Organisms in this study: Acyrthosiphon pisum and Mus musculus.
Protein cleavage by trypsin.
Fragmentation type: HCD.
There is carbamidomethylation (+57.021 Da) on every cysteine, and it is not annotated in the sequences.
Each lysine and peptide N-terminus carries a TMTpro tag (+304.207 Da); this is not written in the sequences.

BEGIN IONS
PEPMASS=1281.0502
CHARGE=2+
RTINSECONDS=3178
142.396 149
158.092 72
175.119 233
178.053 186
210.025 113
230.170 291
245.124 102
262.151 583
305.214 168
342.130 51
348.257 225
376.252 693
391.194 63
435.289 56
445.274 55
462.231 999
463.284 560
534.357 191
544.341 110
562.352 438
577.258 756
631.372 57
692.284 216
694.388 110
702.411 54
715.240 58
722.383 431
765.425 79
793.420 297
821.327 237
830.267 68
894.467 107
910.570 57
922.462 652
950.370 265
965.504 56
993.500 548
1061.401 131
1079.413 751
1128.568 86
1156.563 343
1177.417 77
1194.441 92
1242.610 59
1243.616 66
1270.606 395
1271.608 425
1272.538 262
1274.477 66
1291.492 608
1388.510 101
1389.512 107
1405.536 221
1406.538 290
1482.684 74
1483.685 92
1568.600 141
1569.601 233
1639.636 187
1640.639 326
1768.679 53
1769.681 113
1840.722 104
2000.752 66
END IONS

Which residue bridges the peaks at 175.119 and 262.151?
The residue matching the gap of 87.032 is serine (S), residue mass 87.032.

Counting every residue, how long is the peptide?
20 residues in total.

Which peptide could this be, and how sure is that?
ASVCAEAYNPDEEEDDAESR
Estimated confidence: 99%

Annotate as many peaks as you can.
m/z 158.09: y(1)-NH3
m/z 175.12: y(1)
m/z 245.12: y(2)-NH3
m/z 262.15: y(2)
m/z 305.21: intact tag
m/z 342.13: int PDE
m/z 348.26: a(1)
m/z 376.25: b(1)
m/z 391.19: y(3)
m/z 435.29: a(2)
m/z 445.27: b(2)-H2O
m/z 462.23: y(4)
m/z 463.28: b(2)
m/z 534.36: a(3)
m/z 544.34: b(3)-H2O
m/z 562.35: b(3)
m/z 577.26: y(5)
m/z 692.28: y(6)
m/z 694.39: a(4)
m/z 715.24: int PDEEED
m/z 722.38: b(4)
m/z 765.43: a(5)
m/z 793.42: b(5)
m/z 821.33: y(7)
m/z 894.47: a(6)
m/z 922.46: b(6)
m/z 950.37: y(8)
m/z 965.50: a(7)
m/z 993.50: b(7)
m/z 1061.40: y(9)-H2O
m/z 1079.41: y(9)
m/z 1128.57: a(8)
m/z 1156.56: b(8)
m/z 1177.42: y(10)-NH3
m/z 1194.44: y(10)
m/z 1242.61: a(9)
m/z 1243.62: a(9) iso1
m/z 1270.61: b(9)
m/z 1271.61: b(9) iso1
m/z 1272.54: precursor-NH3^2
m/z 1274.48: y(11)-NH3
m/z 1291.49: y(11)
m/z 1388.51: y(12)-NH3
m/z 1389.51: y(12)-NH3 iso1
m/z 1405.54: y(12)
m/z 1406.54: y(12) iso1
m/z 1482.68: b(11)
m/z 1483.69: b(11) iso1
m/z 1568.60: y(13)
m/z 1569.60: y(13) iso1
m/z 1639.64: y(14)
m/z 1640.64: y(14) iso1
m/z 1768.68: y(15)

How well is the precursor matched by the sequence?
The theoretical value, m/z 1281.0489, yields a relative error of +1.0 ppm.

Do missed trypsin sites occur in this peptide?
No missed sites.

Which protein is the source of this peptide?
cAMP-dependent protein kinase type II-beta regulatory subunit (Prkar2b, P31324, Mus musculus), residues 111 to 130.